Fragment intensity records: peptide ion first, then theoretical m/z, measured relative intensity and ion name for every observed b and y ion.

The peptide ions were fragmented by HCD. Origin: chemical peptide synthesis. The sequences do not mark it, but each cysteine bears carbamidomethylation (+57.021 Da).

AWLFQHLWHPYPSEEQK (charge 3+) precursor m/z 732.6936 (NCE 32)
147.113   24 y1
258.124   100 b2
275.171   11 y2
359.174   5 y6²⁺
371.208   23 b3
404.214   6 y3
489.232   9 y8²⁺
518.276   4 b4
533.257   5 y4
557.762   7 y9²⁺
610.312   8 b9²⁺
620.289   8 y5
646.335   5 b5
650.801   5 y10²⁺
658.838   3 b10²⁺
717.341   83 y6
740.370   4 b11²⁺
775.873   18 y12²⁺
783.394   7 b6
839.902   7 y13²⁺
880.405   15 y7
896.478   16 b7
896.933   5 b14²⁺
913.436   29 y14²⁺
961.455   8 b15²⁺
969.979   32 y15²⁺
977.457   74 y8
1082.557   11 b8
1114.516   18 y9
1219.616   12 b9
1300.596   15 y10
1413.680   6 y11
1479.732   3 b11

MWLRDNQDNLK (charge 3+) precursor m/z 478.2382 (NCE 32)
147.113   21 y1
260.197   9 y2
318.127   8 b2
374.240   12 y3
489.267   4 y4
501.752   6 y8²⁺
558.294   86 y9²⁺
587.312   1 b4
617.325   1 y5
651.333   100 y10²⁺
702.339   1 b5
731.368   3 y6
816.382   1 b6
846.395   3 y7
1002.496   1 y8
1059.468   1 b8

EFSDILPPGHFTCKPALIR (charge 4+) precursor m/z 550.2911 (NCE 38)
175.119   32 y1
233.162   6 y6³⁺
277.118   7 b2
285.192   16 y5²⁺
288.203   4 y2
401.287   6 y3
466.255   9 y12³⁺
472.324   10 y4
498.606   24 y13³⁺
553.313   4 y9²⁺
569.377   86 y5
621.842   20 y10²⁺
641.349   4 y17³⁺
650.353   14 y11²⁺
690.372   9 y18³⁺
697.472   6 y6
698.880   70 y12²⁺
747.406   100 y13²⁺
857.503   13 y7
958.550   25 y8
1105.619   20 y9
1396.752   5 y12

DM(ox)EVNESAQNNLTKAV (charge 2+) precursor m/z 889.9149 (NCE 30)
118.086   1 y1
189.123   2 y2
263.070   68 b2
317.218   25 y3
392.112   100 b3
418.266   21 y4
491.181   30 b4
531.350   7 y5
605.224   5 b5
645.393   8 y6
734.266   13 b6
759.436   12 y7
821.298   3 b7
831.375   2 b15²⁺
887.495   10 y8
892.335   3 b8
958.532   12 y9
1020.394   2 b9
1045.564   25 y10
1174.606   12 y11
1248.480   1 b11
1288.649   30 y12
1361.564   1 b12
1387.718   7 y13
1516.760   2 y14

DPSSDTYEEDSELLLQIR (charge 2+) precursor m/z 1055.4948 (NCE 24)
175.119   29 y1
213.087   7 b2
288.203   39 y2
300.119   10 b3
387.151   13 b4
416.262   100 y3
502.178   29 b5
529.346   89 y4
603.226   42 b6
642.430   56 y5
755.514   33 y6
766.289   46 b7
884.556   11 y7
895.332   41 b8
905.939   4 y15²⁺
949.455   11 y16²⁺
971.588   30 y8
997.981   15 y17²⁺
1024.374   27 b9
1086.615   35 y9
1139.401   17 b10
1215.658   43 y10
1226.433   8 b11
1344.701   53 y11
1355.476   13 b12
1468.560   18 b13
1507.764   23 y12
1581.644   20 b14
1608.812   12 y13
1694.728   15 b15
1723.839   5 y14
1810.870   3 y15
1822.786   5 b16
1935.871   1 b17

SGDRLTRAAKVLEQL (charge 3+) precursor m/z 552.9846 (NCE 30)
132.102   29 y1
260.160   13 y2
393.714   4 b7²⁺
416.189   2 b4
464.752   8 b9²⁺
502.287   2 y4
528.799   12 b10²⁺
564.840   5 y10²⁺
578.333   20 b11²⁺
621.382   11 y11²⁺
634.875   47 b12²⁺
699.397   100 b13²⁺
763.426   34 b14²⁺

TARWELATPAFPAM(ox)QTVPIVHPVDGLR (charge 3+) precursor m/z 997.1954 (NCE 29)
175.119   4 y1
329.193   2 b3
345.224   22 y3
397.219   8 y7²⁺
446.754   3 y8²⁺
460.251   2 y4
549.291   5 b10²⁺
551.822   35 y10²⁺
559.320   2 y5
601.356   4 y11²⁺
622.825   3 b11²⁺
644.315   7 b5
656.373   31 y6
671.351   5 b12²⁺
715.909   2 y13²⁺
757.399   6 b6
780.387   3 b14²⁺
789.427   3 y14²⁺
793.432   18 y7
828.436   8 b7
873.472   17 y16²⁺
892.500   8 y8
894.941   5 b16²⁺
929.484   28 b8
944.475   4 b17²⁺
947.006   5 y17²⁺
982.525   2 y18²⁺
1005.584   2 y9
1031.051   6 y19²⁺
1097.574   16 b10
1102.637   100 y10
1167.607   4 b21²⁺
1201.705   8 y11
1244.642   52 b11
1302.753   8 y12
1323.181   3 b24²⁺
1412.732   6 b13
1430.811   5 y13
1559.767   3 b14
1577.847   2 y14
1745.937   3 y16
1887.942   3 b17

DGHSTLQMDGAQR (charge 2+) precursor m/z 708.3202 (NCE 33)
175.119   17 y1
303.178   4 y2
310.115   70 b3
374.215   3 y3
397.147   27 b4
431.236   77 y4
498.194   13 b5
546.263   19 y5
611.278   14 b6
622.296   41 y11²⁺
650.807   8 y12²⁺
677.304   36 y6
739.337   11 b7
805.362   55 y7
870.377   4 b8
918.446   44 y8
985.404   6 b9
1019.494   60 y9
1106.526   100 y10

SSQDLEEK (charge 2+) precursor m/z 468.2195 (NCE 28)
147.113   50 y1
175.071   58 b2
276.155   37 y2
381.187   24 y6²⁺
405.198   19 y3
424.703   24 y7²⁺
518.282   27 y4
633.309   100 y5
761.368   76 y6
848.400   29 y7

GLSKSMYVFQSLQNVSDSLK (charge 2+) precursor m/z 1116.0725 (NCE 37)
147.113   53 y1
171.113   50 b2
258.145   31 b3
260.197   21 y2
347.229   58 y3
462.256   34 y4
473.272   44 b5
549.288   100 y5
604.312   42 b6
648.356   45 y6
762.399   75 y7
866.444   23 b8
890.458   22 y8
1003.542   21 y9
1090.574   48 y10
1218.632   27 y11
1365.701   34 y12
1464.769   28 y13